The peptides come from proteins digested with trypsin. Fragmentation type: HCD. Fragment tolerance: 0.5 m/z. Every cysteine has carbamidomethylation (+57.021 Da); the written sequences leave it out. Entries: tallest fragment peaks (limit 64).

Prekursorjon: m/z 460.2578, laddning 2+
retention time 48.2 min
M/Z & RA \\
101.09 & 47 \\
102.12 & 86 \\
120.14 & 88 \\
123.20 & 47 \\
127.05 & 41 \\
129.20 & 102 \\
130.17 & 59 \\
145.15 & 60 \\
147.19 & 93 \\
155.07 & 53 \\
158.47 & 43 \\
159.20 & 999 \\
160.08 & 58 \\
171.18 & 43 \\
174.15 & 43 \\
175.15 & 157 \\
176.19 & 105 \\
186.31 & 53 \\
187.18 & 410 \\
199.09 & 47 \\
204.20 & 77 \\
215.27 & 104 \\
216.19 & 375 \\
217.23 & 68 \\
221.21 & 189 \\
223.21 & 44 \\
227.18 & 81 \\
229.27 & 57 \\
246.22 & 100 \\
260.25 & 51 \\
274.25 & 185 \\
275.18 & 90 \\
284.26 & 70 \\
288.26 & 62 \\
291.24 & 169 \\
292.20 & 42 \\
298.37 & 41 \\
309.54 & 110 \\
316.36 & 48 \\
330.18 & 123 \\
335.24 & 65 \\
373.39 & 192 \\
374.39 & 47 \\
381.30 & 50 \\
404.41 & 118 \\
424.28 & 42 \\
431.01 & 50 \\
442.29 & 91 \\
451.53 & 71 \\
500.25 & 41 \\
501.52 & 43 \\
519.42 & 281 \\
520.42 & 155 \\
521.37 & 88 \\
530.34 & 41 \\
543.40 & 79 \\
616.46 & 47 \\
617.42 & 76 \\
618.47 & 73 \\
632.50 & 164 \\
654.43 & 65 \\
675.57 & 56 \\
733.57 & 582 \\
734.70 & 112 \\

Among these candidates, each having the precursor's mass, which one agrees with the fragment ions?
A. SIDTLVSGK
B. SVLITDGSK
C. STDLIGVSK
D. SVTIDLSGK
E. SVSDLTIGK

D: SVTIDLSGK.

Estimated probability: 99%
Peak assignments: 129.20 is y1-H2O; 147.19 is y1; 159.20 is a2; 186.31 is y2-H2O; 187.18 is b2; 204.20 is y2; 274.25 is y3-NH3; 288.26 is b3; 291.24 is y3; 373.39 is a4; 404.41 is y4; 519.42 is y5; 632.50 is y6; 733.57 is y7; 734.70 is y7 M+1